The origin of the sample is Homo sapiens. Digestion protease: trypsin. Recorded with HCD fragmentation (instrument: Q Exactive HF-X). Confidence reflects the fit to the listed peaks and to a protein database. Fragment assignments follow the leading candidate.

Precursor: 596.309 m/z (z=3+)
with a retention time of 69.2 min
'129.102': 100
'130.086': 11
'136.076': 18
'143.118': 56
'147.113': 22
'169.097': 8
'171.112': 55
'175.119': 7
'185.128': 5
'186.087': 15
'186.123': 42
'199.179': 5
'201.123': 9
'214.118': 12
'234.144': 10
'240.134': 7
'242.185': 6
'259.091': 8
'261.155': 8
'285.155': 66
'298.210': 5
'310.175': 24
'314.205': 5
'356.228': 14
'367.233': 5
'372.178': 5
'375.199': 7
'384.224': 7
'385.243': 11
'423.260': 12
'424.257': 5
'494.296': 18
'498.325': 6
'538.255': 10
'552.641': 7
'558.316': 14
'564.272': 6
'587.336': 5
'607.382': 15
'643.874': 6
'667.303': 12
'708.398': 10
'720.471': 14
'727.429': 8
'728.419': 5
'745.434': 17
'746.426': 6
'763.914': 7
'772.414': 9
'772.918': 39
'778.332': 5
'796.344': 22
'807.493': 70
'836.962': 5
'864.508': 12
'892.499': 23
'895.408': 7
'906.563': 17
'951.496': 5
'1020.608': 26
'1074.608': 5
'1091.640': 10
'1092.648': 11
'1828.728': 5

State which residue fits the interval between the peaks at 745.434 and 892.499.
Peak-to-peak difference 147.065; matches phenylalanine (F), residue mass 147.068.

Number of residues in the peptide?
Number of residues: 15.

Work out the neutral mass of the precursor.
1785.905 Da; that is (m/z − 1.00728) times 3.

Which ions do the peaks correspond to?
147.113 -> y1, 261.155 -> y2, 375.199 -> y3, 538.255 -> y4, 667.303 -> y5, 796.344 -> y6, 895.408 -> y7, 745.434 -> b7, 892.499 -> b8, 129.102 -> y1-H2O, 130.086 -> y1-NH3, 778.332 -> y6-H2O, 727.429 -> b7-H2O, 864.508 -> a8, 136.076 -> Imm-Y

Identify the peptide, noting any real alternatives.
- FRLALGSFVEEYNNK, probability 99%
Probably mixed in: VANVSLLALYK (2+, m/z 595.86): 171.112 -> b2, 285.155 -> b3, 310.175 -> y2, 384.224 -> b4, 423.260 -> y3, 494.296 -> y4, 607.382 -> y5, 807.493 -> y7, 906.563 -> y8, 1020.608 -> y9, 1091.640 -> y10